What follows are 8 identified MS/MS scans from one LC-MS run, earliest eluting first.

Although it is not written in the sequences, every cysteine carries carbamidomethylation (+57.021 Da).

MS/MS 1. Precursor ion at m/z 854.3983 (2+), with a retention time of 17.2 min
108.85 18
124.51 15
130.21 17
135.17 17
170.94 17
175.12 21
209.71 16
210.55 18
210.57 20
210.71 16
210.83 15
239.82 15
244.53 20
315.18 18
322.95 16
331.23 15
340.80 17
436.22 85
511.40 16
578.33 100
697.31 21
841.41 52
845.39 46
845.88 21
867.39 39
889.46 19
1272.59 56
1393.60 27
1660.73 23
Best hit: SARPSQVDSSAADSSSR, 90%
Mass error: +0.0 ppm; Backbone bonds with an ion: 4 of 16; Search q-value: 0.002; Observed mass: 1706.782 Da
Annotation:
- 175.12: y1
- 315.18: b3
- 436.22: y4
- 697.31: y14++
- 841.41: b8
- 845.39: p-H2O++
- 845.88: p-NH3++
- 867.39: y9
- 1272.59: b13
- 1393.60: y14

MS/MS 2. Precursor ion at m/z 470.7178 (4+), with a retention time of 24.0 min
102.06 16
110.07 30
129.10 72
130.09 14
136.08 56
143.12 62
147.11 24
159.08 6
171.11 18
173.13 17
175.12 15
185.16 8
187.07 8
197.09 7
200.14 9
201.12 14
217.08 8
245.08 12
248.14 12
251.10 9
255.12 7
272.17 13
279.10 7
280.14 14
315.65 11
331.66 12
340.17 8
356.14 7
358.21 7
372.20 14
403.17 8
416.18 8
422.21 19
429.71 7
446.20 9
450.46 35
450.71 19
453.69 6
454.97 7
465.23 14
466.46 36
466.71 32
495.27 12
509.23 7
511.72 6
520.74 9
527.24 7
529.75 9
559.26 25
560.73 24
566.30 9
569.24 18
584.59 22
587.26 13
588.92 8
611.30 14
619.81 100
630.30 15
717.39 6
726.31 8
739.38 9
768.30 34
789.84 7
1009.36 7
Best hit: KGDKDYDEADLAHM(ox)QK, 99%
Mass error: +0.2 ppm; Backbone bonds with an ion: 13 of 15; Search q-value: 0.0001; Species: Marchantia polymorpha; Observed mass: 1878.842 Da
Annotation:
- 102.06: imm E
- 110.07: imm H
- 129.10: y1-H2O
- 130.09: y1-NH3
- 136.08: imm Y
- 147.11: y1
- 248.14: y4-CH4SO++
- 280.14: y4++
- 315.65: y5++
- 356.14: int(AHM(ox))
- 358.21: y3-CH4SO
- 372.20: y6++
- 403.17: b7-NH3++
- 416.18: int(GDKD)
- 422.21: y3
- 429.71: y7++
- 446.20: y11+++
- 465.23: y8++
- 466.46: p-NH3++++
- 466.71: p-NH3++++ isotope
- 495.27: y4-CH4SO
- 511.72: b9++
- 520.74: y9-H2O++
- 527.24: y13+++
- 529.75: y9++
- 559.26: y4
- 560.73: b10-NH3++
- 566.30: y5-CH4SO
- 569.24: b10++
- 584.59: y15+++
- 587.26: y10++
- 630.30: y5
- 726.31: y12++

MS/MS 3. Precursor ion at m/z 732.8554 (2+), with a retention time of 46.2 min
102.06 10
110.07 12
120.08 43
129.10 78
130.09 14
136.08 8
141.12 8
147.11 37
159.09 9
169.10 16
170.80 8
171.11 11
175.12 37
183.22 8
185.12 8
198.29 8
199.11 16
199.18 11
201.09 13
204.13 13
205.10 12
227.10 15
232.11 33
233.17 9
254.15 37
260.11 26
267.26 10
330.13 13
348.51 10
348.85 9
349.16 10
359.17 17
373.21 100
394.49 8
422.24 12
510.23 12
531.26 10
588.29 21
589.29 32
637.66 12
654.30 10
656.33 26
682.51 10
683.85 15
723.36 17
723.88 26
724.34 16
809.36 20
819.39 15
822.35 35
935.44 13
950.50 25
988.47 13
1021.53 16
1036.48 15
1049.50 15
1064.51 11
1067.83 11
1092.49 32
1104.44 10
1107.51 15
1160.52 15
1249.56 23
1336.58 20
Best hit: KSAETEYPWPEK, 90%
Mass error: +2.0 ppm; Backbone bonds with an ion: 7 of 11; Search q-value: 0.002; Species: Marchantia polymorpha; Observed mass: 1463.696 Da
Annotation:
- 102.06: imm E
- 129.10: y1-H2O
- 130.09: y1-NH3
- 136.08: imm Y
- 147.11: y1
- 159.09: imm W
- 199.11: b2-NH3
- 373.21: y3
- 656.33: y5
- 724.34: p-NH3++
- 809.36: b7
- 819.39: y6
- 1049.50: y8
- 1064.51: a9
- 1092.49: b9
- 1160.52: y9-H2O
- 1249.56: y10
- 1336.58: y11

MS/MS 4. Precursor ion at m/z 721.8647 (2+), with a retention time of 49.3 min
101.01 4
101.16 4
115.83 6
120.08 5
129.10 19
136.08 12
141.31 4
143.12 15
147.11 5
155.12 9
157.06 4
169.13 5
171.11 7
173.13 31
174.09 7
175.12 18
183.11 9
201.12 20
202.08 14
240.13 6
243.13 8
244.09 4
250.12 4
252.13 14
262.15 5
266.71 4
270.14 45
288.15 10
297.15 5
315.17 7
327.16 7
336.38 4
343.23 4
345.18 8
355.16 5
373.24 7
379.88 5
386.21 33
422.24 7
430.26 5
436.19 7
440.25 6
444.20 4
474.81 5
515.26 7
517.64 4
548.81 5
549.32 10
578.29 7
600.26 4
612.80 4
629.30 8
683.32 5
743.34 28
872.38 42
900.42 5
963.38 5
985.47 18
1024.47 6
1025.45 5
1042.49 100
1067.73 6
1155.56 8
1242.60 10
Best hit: LSSIGLENNEPNR, 99%
Mass error: -0.9 ppm; Backbone bonds with an ion: 10 of 12; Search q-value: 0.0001; Observed mass: 1441.715 Da
Annotation:
- 143.12: int(IG-CO)
- 171.11: int(IG)
- 173.13: a2
- 175.12: y1
- 183.11: b2-H2O
- 201.12: b2
- 243.13: int(LE)
- 244.09: int(EN)
- 270.14: b3-H2O
- 288.15: b3
- 345.18: int(SSIG)
- 386.21: y3
- 440.25: b5-H2O
- 515.26: y4
- 578.29: y10++
- 612.80: y11-H2O++
- 629.30: y5
- 743.34: y6
- 872.38: y7
- 985.47: y8
- 1024.47: y9-H2O
- 1042.49: y9
- 1155.56: y10
- 1242.60: y11

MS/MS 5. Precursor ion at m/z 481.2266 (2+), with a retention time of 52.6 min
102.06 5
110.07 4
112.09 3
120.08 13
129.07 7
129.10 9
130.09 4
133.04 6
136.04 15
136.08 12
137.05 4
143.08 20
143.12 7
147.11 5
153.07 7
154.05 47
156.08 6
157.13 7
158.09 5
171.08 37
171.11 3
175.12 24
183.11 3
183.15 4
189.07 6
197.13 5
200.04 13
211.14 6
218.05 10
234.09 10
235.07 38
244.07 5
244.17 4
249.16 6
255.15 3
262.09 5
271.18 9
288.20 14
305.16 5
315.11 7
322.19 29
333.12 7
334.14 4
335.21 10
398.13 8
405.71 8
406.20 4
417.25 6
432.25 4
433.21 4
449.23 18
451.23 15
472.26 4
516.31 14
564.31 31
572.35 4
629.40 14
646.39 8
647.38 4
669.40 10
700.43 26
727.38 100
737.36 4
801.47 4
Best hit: SM(ox)YIEFR, 99%
Mass error: +1.2 ppm; Backbone bonds with an ion: 5 of 6; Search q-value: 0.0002; Species: Marchantia polymorpha; Observed mass: 960.439 Da
Annotation:
- 102.06: imm E
- 112.09: imm R-NH3
- 120.08: imm F
- 136.08: imm Y
- 158.09: y1-NH3
- 171.08: b2-CH4SO
- 175.12: y1
- 235.07: b2
- 305.16: y2-NH3
- 322.19: y2
- 334.14: b3-CH4SO
- 398.13: b3
- 433.21: y3-H2O
- 449.23: p-CH4SO++
- 451.23: y3
- 564.31: y4
- 727.38: y5

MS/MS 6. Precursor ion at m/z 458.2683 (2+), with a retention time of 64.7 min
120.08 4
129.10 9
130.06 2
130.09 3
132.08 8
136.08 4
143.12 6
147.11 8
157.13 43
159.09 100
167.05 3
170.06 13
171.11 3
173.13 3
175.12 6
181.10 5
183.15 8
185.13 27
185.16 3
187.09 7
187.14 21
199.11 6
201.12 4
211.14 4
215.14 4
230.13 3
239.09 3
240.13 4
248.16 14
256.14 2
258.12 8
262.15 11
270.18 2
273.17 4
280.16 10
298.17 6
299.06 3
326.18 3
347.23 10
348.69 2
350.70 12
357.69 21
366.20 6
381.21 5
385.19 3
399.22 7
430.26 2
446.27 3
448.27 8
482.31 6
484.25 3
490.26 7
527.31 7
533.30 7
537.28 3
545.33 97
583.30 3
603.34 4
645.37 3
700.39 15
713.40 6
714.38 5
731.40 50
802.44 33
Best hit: IAWPTVTK, 99%
Mass error: -0.6 ppm; Backbone bonds with an ion: 7 of 7; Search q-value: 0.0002; Observed mass: 914.522 Da
Annotation:
- 129.10: y1-H2O
- 130.09: y1-NH3
- 147.11: y1
- 157.13: a2
- 159.09: imm W
- 171.11: int(PT-CO)
- 173.13: int(TV-CO)
- 181.10: int(PT-H2O)
- 185.13: b2
- 199.11: int(PT)
- 201.12: int(TV)
- 230.13: int(AW-CO)
- 248.16: y2
- 258.12: int(AW)
- 273.17: y5++
- 280.16: int(PTV-H2O)
- 298.17: int(PTV)
- 347.23: y3
- 357.69: y6-NH3++
- 366.20: y6++
- 385.19: int(WPT)
- 399.22: int(PTVT)
- 430.26: y4-H2O
- 448.27: y4
- 484.25: int(WPTV)
- 527.31: y5-H2O
- 545.33: y5
- 713.40: y6-H2O
- 714.38: y6-NH3
- 731.40: y6
- 802.44: y7

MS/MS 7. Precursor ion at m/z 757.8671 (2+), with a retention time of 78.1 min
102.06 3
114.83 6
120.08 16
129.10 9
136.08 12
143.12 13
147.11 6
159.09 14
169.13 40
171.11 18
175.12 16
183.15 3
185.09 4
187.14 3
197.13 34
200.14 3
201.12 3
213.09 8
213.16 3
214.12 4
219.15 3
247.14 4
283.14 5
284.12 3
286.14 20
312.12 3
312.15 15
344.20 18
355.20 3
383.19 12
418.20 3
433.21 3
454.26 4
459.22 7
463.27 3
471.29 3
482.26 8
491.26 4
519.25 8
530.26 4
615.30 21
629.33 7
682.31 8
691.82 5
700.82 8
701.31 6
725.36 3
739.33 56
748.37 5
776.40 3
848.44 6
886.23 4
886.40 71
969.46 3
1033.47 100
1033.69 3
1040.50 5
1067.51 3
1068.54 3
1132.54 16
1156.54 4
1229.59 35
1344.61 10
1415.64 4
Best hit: VADPVFFGYTNER, 99%
Mass error: -0.3 ppm; Backbone bonds with an ion: 11 of 12; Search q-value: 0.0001; Species: Marchantia polymorpha; Observed mass: 1513.720 Da
Annotation:
- 102.06: imm E
- 120.08: imm F
- 136.08: imm Y
- 143.12: a2
- 169.13: int(PV-CO)
- 171.11: b2
- 175.12: y1
- 185.09: int(DP-CO)
- 197.13: int(PV)
- 213.09: int(DP)
- 219.15: int(VF-CO)
- 247.14: int(VF)
- 284.12: int(ADP)
- 286.14: b3
- 312.15: int(DPV)
- 344.20: int(PVF)
- 355.20: a4
- 383.19: b4
- 418.20: y3
- 454.26: a5
- 459.22: int(DPVF)
- 482.26: b5
- 491.26: int(PVFF)
- 519.25: y4
- 615.30: y10++
- 629.33: b6
- 682.31: y5
- 739.33: y6
- 776.40: b7
- 886.40: y7
- 1033.47: y8
- 1132.54: y9
- 1229.59: y10
- 1344.61: y11
- 1415.64: y12

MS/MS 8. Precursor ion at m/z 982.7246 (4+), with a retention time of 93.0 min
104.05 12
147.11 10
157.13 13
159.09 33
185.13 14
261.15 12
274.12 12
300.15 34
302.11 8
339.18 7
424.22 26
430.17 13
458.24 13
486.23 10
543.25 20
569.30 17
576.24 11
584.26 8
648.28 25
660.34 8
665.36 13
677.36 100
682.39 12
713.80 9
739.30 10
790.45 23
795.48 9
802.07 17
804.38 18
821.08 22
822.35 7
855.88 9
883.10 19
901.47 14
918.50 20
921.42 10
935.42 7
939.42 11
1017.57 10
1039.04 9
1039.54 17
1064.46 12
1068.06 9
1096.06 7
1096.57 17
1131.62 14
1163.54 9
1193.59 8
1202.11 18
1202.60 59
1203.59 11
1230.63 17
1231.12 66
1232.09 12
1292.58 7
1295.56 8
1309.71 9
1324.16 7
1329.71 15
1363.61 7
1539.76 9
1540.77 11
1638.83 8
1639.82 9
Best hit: MGGTTQYTVNNQMVNATLM(ox)NIADNPTNVQLPGVYNK, 85%
Mass error: +2.3 ppm; Backbone bonds with an ion: 14 of 35; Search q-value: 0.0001; Observed mass: 3926.869 Da
Annotation:
- 104.05: imm M
- 147.11: y1
- 261.15: y2
- 339.18: y6++
- 424.22: y3
- 430.17: b5-H2O
- 576.24: b6
- 660.34: y6-NH3
- 665.36: y12++
- 677.36: y6
- 739.30: b7
- 790.45: y7
- 822.35: b8-H2O
- 901.47: y8-NH3
- 918.50: y8
- 921.42: b9-H2O
- 939.42: b9
- 1017.57: y9
- 1131.62: y10
- 1193.59: y22-NH3++
- 1202.11: y22++
- 1295.56: b12
- 1329.71: y12
- 1540.77: y14-H2O
Likely interfering peptide: ALDWGPDGGPDLIVDDGGDATLLIHEGVK (3+), giving b2 185.13, b3 300.15, b4 486.23, b5 543.25, y5 569.30, y6 682.39, y7 795.48, y13 1309.71, y15 1539.76, y16 1638.83

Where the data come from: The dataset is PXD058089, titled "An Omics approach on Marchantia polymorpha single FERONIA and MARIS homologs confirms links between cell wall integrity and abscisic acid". The sample is from Marchantia polymorpha. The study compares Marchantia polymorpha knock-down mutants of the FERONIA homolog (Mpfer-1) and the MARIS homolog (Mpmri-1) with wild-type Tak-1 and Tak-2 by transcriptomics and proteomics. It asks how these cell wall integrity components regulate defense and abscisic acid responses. The protease here was trypsin. Instrument and fragmentation method: Q Exactive Plus, HCD.